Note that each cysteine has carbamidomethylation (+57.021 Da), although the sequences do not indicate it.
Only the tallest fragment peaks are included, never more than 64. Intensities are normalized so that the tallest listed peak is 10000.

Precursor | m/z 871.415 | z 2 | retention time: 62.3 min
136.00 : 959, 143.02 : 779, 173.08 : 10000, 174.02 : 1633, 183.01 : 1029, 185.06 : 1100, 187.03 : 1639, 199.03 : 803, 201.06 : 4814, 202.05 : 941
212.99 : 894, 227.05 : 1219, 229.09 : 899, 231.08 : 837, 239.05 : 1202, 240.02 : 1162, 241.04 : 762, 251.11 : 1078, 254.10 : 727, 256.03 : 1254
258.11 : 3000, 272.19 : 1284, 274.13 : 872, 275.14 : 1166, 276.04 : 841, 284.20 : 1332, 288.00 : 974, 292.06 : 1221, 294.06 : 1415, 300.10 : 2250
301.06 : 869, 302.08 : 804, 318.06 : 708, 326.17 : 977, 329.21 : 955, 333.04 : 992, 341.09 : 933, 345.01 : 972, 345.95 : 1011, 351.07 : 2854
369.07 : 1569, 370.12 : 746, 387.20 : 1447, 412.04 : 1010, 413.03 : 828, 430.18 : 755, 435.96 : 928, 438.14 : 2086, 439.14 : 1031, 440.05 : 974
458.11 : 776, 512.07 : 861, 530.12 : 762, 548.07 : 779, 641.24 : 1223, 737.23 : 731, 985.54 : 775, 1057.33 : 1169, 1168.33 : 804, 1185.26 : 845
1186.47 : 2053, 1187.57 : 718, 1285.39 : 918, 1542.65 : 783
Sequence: unidentified
Measured neutral mass: 1740.815 Da

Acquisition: Organisms in this study: Vibrio cholerae O1 biovar El Tor str. N16961 and Vibrio phage ICP1_2006_E. Recorded for this sample: strain: ICP1_2006_Dha_E deltaCRISPR deltacas2-3; material: purified ICP1 virions; genotype: PLE-negative host; treatment: infection with ICP1_2006_Dha_E deltaCRISPR deltacas2-3 at MOI 2.5. Enzyme used for proteolysis: trypsin. The peptide ions were fragmented by HCD; the mass spectrometer was Orbitrap Fusion Lumos. MS2 resolution: low (0.5 m/z tolerance).